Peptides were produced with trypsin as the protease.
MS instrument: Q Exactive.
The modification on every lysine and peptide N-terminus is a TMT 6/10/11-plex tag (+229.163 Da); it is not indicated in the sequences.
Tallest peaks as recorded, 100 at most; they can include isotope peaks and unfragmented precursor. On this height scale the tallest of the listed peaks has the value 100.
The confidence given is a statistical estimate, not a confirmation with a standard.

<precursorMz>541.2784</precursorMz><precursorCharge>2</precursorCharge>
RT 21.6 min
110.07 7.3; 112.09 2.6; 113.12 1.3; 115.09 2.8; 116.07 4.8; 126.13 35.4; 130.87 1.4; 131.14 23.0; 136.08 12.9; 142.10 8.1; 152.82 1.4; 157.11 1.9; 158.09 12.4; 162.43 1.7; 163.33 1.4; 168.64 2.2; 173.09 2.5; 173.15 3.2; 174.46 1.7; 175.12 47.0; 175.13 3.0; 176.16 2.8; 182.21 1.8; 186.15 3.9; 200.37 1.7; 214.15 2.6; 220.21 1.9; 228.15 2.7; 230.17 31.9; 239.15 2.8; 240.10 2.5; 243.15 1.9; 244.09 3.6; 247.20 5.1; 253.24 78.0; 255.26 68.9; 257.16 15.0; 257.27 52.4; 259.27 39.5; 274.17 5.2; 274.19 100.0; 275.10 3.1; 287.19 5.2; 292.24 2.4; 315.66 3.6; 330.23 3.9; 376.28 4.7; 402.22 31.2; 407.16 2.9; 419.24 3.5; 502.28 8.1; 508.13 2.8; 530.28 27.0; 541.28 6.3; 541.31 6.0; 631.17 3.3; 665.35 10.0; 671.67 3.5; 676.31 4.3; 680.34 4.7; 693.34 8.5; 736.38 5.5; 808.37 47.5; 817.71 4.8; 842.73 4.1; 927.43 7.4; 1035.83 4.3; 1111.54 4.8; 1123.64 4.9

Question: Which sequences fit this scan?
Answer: GDQYDVR
Estimated confidence: almost certain, 98%

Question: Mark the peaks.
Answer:
  112.09 imm. R-17
  126.13 tag reporter
  131.14 tag reporter
  136.08 imm. Y
  157.11 y1-18
  158.09 y1-17
  175.12 y1
  230.17 cleaved tag
  244.09 internal DQ
  257.16 y2-17
  274.19 y2
  287.19 b1
  402.22 b2
  407.16 internal DQY
  502.28 a3
  530.28 b3
  541.28 p^2
  665.35 a4
  676.31 b4-17
  680.34 y5
  693.34 b4
  808.37 b5

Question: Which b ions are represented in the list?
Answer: b1, b2, b3, b4 and b5.